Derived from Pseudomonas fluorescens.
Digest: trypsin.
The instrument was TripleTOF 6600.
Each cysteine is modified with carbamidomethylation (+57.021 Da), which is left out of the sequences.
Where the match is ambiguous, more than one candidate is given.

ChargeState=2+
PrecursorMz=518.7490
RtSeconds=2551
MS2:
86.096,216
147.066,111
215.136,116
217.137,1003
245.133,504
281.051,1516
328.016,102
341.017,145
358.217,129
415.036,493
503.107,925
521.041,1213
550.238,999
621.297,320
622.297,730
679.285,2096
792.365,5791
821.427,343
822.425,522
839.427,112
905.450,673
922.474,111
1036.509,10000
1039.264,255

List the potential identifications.
MLLESCQR (99%)

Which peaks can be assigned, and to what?
550.238  y4
679.285  y5
792.365  y6
905.450  y7
245.133  b2
358.217  b3
217.137  a2
86.096  Imm-L/I

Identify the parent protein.
Dual-specificity RNA methyltransferase RlmN (rlmN, Q3K7B3), residues 247 to 254.

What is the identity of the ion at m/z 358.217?
At m/z 358.217 the ion is b3, which denotes the first 3 residues (MLL), charge 1+.